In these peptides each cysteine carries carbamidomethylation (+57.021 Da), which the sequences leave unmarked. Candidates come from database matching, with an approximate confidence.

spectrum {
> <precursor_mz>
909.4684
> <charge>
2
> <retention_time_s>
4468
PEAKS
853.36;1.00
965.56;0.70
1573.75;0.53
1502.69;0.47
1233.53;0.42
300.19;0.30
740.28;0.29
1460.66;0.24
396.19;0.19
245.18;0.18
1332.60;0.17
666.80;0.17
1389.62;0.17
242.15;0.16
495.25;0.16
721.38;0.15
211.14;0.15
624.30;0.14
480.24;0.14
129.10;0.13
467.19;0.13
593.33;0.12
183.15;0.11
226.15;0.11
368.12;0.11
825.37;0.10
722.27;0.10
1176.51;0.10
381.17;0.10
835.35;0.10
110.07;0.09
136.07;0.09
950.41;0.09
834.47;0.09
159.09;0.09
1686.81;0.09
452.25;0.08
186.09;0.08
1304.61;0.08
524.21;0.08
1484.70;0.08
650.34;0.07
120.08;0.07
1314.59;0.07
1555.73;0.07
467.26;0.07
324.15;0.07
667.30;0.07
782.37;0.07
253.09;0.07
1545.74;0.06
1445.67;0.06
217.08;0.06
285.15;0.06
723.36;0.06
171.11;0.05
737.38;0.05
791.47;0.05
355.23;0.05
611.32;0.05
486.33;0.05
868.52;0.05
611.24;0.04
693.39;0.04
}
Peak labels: {"immonium H": 110.07, "int(LG)": 171.11, "int(LP-CO)": 183.15, "int(LP)": 211.14, "int(SE)": 217.08, "int(LGA)": 242.15, "y2": 245.18, "b2": 253.09, "int(PPE)": 324.15, "y4-H2O": 355.23, "b3": 368.12, "int(PPEG)": 381.17, "b4": 467.19, "int(PPEGV)": 480.24, "y5": 486.33, "b5": 524.21, "int(PPEGVL)": 593.33, "b6": 611.24, "b13²⁺": 666.80, "b7-H2O": 722.27, "b7": 740.28, "a8": 825.37, "b8-H2O": 835.35, "b8": 853.36, "y9": 868.52, "b9": 950.41, "y10": 965.56, "b11": 1176.51, "b12": 1233.53, "a13": 1304.61, "b13-H2O": 1314.59, "b13": 1332.60, "b14": 1445.67, "b15-H2O": 1484.70, "b15": 1502.69, "b16-H2O": 1555.73, "b16": 1573.75, "b17": 1686.81}
Rank 1: DHDVGSELPPEGVLGALL
Confidence: 99%
PTMs: none
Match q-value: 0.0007
Organism: Homo sapiens
Precursor neutral mass: 1816.922 Da

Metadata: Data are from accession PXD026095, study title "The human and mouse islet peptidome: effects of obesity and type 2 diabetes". Organisms in this study: Homo sapiens and Mus musculus. Enzyme field: none; sample not digested. Data acquired on Q Exactive.